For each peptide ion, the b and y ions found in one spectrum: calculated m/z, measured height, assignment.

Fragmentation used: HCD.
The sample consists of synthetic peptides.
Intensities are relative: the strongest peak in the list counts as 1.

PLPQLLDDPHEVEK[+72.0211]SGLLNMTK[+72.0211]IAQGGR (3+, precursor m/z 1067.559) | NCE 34
175.119 (0.37) "y1"
211.144 (0.43) "b2"
232.140 (0.07) "y2"
289.162 (0.39) "y3"
308.197 (0.20) "b3"
417.220 (0.23) "y4"
436.255 (0.09) "b4"
488.258 (0.69) "y5"
549.340 (0.11) "b5"
601.342 (0.42) "y6"
662.424 (0.06) "b6"
801.458 (0.33) "y7"
892.477 (0.07) "b8"
902.505 (0.62) "y8"
1033.546 (0.37) "y9"
1147.589 (1.00) "y10"
1155.099 (0.10) "y20(2+)"
1260.673 (0.44) "y11"
1430.778 (0.29) "y13"
1517.810 (0.31) "y14"
1717.927 (0.11) "y15"
1846.969 (0.17) "y16"

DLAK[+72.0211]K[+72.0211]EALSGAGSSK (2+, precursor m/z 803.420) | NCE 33
147.113 (0.57) "y1"
229.118 (0.59) "b2"
234.145 (0.22) "y2"
300.155 (0.19) "b3"
378.198 (0.27) "y4"
389.209 (0.27) "y9(2+)"
449.235 (0.13) "y5"
500.271 (0.16) "b4"
506.257 (0.24) "y6"
593.289 (0.58) "y7"
653.846 (0.14) "y12(2+)"
706.373 (0.23) "y8"
777.410 (0.44) "y9"
906.453 (0.64) "y10"
1106.569 (1.00) "y11"
1306.685 (0.21) "y12"
1377.722 (0.25) "y13"

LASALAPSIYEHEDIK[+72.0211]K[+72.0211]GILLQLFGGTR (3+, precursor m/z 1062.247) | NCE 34
175.119 (0.20) "y1"
185.128 (0.42) "b2"
272.160 (0.54) "b3"
276.167 (0.06) "y2"
333.188 (0.07) "y3"
343.198 (0.52) "b4"
390.210 (0.33) "y4"
456.282 (0.18) "b5"
527.319 (0.10) "b6"
537.278 (0.36) "y5"
650.362 (0.30) "y6"
778.421 (0.45) "y7"
891.505 (0.47) "y8"
1004.589 (0.64) "y9"
1035.073 (0.18) "y17(2+)"
1117.673 (0.17) "y10"
1174.694 (1.00) "y11"
1181.126 (0.08) "y19(2+)"
1237.668 (0.07) "y20(2+)"
1281.184 (0.06) "y21(2+)"
1329.710 (0.60) "y22(2+)"
1365.229 (0.18) "y23(2+)"
1374.810 (0.56) "y12"
1497.722 (0.06) "b14"
1574.927 (0.36) "y13"
1610.806 (0.04) "b15"
1688.010 (0.15) "y14"
1803.037 (0.22) "y15"
1810.922 (0.04) "b16"
1932.080 (0.15) "y16"

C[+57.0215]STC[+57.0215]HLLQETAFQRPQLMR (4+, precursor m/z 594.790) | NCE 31
175.119 (1.00) "y1"
210.125 (0.06) "y3(2+)"
248.070 (0.18) "b2"
274.155 (0.01) "y4(2+)"
306.159 (0.03) "y2"
310.176 (0.03) "y7(3+)"
323.607 (0.20) "b5(2+)"
349.118 (0.01) "b3"
359.199 (0.11) "y8(3+)"
380.149 (0.26) "b6(2+)"
419.243 (0.06) "y3"
436.691 (0.03) "b7(2+)"
464.761 (0.87) "y7(2+)"
500.721 (0.19) "b8(2+)"
502.261 (0.04) "y12(3+)"
538.295 (0.44) "y8(2+)"
565.242 (0.21) "b9(2+)"
573.814 (0.71) "y9(2+)"
578.268 (0.20) "b14(3+)"
623.337 (0.23) "y15(3+)"
624.338 (0.72) "y10(2+)"
644.355 (0.20) "y5"
646.207 (0.20) "b5"
676.680 (0.10) "y16(3+)"
688.859 (0.66) "y11(2+)"
739.374 (0.28) "y18(3+)"
752.888 (0.74) "y12(2+)"
759.291 (0.10) "b6"
809.430 (0.58) "y13(2+)"
865.972 (0.02) "y14(2+)"
872.375 (0.15) "b7"
928.515 (0.25) "y7"
934.502 (0.03) "y15(2+)"
1014.517 (0.05) "y16(2+)"
1035.996 (0.05) "b17(2+)"
1129.476 (0.01) "b9"

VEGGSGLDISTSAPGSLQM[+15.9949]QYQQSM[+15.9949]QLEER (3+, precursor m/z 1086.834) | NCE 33
175.119 (1.00) "y1"
229.118 (0.29) "b2"
304.162 (0.71) "y2"
433.204 (0.71) "y3"
487.215 (0.31) "b6"
546.288 (0.33) "y4"
674.347 (0.40) "y5"
821.382 (0.23) "y6"
908.414 (0.47) "y7"
1036.473 (0.65) "y8"
1042.972 (0.30) "y17(2+)"
1164.531 (0.39) "y9"
1174.559 (0.19) "b13"
1327.595 (0.47) "y10"

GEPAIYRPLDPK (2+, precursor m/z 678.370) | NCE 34
147.113 (0.13) "y1"
187.071 (0.03) "b2"
244.166 (0.49) "y2"
284.124 (0.04) "b3"
355.161 (0.02) "b4"
472.277 (0.01) "y4"
536.811 (0.04) "y9(2+)"
585.338 (0.03) "y10(2+)"
605.317 (0.02) "b11(2+)"
787.410 (0.02) "b7"
888.494 (0.04) "y7"
1001.578 (0.49) "y8"
1072.615 (1.00) "y9"
1112.573 (0.33) "b10"
1169.668 (0.03) "y10"
1209.626 (0.05) "b11"

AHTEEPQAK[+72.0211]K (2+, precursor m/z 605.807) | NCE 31
147.113 (0.33) "y1"
209.103 (1.00) "b2"
310.151 (0.24) "b3"
347.229 (0.17) "y2"
397.177 (0.05) "b7(2+)"
418.266 (0.07) "y3"
439.194 (0.04) "b4"
568.236 (0.13) "b5"
570.288 (0.34) "y9(2+)"
643.377 (0.28) "y5"
772.420 (0.09) "y6"
793.348 (0.02) "b7"
864.385 (0.04) "b8"
901.463 (0.07) "y7"
1002.510 (0.31) "y8"
1064.501 (0.06) "b9"

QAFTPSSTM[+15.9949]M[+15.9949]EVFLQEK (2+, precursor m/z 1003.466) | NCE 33
147.113 (0.39) "y1"
276.155 (0.36) "y2"
404.214 (0.32) "y3"
517.298 (0.64) "y4"
644.302 (0.15) "y10(2+)"
664.366 (0.91) "y5"
763.435 (0.27) "y6"
779.860 (1.00) "y13(2+)"
830.384 (0.28) "y14(2+)"
1374.628 (0.18) "y11"
1461.660 (0.19) "y12"
1558.713 (0.29) "y13"

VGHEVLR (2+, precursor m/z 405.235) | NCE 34
157.097 (0.74) "b2"
175.119 (0.73) "y1"
212.103 (0.02) "b4(2+)"
288.203 (1.00) "y2"
318.179 (0.03) "b6(2+)"
327.190 (0.32) "y5(2+)"
522.267 (0.02) "b5"
653.373 (0.55) "y5"
710.394 (0.09) "y6"

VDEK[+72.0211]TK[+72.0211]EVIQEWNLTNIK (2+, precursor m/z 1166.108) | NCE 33
147.113 (0.20) "y1"
215.103 (0.16) "b2"
260.197 (0.25) "y2"
344.145 (0.14) "b3"
374.240 (0.39) "y3"
475.287 (0.85) "y4"
544.261 (0.44) "b4"
588.372 (0.40) "y5"
645.309 (0.27) "b5"
702.414 (0.61) "y6"
845.425 (0.15) "b6"
888.494 (0.61) "y7"
974.468 (0.37) "b7"
1017.536 (0.49) "y8"
1073.536 (0.27) "b8"
1145.595 (0.84) "y9"
1186.620 (0.08) "b9"
1258.679 (1.00) "y10"
1314.679 (0.05) "b10"
1357.747 (0.54) "y11"
1486.790 (0.53) "y12"
1686.906 (0.24) "y13"
1787.954 (0.24) "y14"

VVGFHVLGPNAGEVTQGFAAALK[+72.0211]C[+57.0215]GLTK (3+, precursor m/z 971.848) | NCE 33
147.113 (0.19) "y1"
199.144 (0.20) "b2"
248.160 (0.38) "y2"
256.166 (0.16) "b3"
361.245 (0.11) "y3"
403.234 (0.03) "b4"
418.266 (0.46) "y4"
510.785 (0.17) "b10(2+)"
540.293 (0.46) "b5"
546.303 (0.22) "b11(2+)"
574.814 (0.20) "b12(2+)"
639.361 (0.65) "b6"
688.870 (0.06) "b14(2+)"
718.882 (0.06) "y13(2+)"
739.394 (0.17) "b15(2+)"
752.445 (0.84) "b7"
778.413 (0.03) "y6"
803.423 (0.06) "b16(2+)"
809.467 (0.55) "b8"
831.934 (0.38) "b17(2+)"
906.520 (0.03) "b9"
940.986 (0.03) "b19(2+)"
1020.562 (0.32) "b10"
1091.600 (0.43) "b11"
1148.621 (0.32) "b12"
1277.664 (1.00) "b13"
1308.698 (0.51) "y12"
1376.732 (0.50) "b14"
1477.780 (0.16) "b15"
1605.838 (0.05) "b16"
1662.860 (0.05) "b17"

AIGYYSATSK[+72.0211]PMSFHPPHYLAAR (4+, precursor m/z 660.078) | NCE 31
175.119 (0.29) "y1"
185.128 (0.53) "b2"
242.150 (0.31) "b3"
317.193 (0.02) "y3"
405.213 (0.03) "b4"
414.230 (0.01) "y7(2+)"
430.277 (0.02) "y4"
462.756 (0.27) "y8(2+)"
508.591 (0.09) "y13(3+)"
531.286 (0.12) "y9(2+)"
557.774 (0.01) "b10(2+)"
568.277 (0.14) "b5"
593.341 (0.05) "y5"
604.287 (0.01) "b16(3+)"
648.336 (0.20) "y11(2+)"
655.309 (0.09) "b6"
713.856 (0.10) "y12(2+)"
715.337 (0.02) "b13(2+)"
730.399 (0.04) "y6"
762.382 (1.00) "y13(2+)"
799.388 (0.01) "y20(3+)"
827.393 (0.12) "b8"
827.452 (0.08) "y7"
862.440 (0.18) "y14(2+)"
905.956 (0.10) "y15(2+)"
924.505 (0.63) "y8"
954.453 (0.02) "b17(2+)"
956.480 (0.09) "y16(2+)"
1035.515 (0.04) "y18(2+)"
1061.564 (0.01) "y9"
1523.758 (0.08) "y13"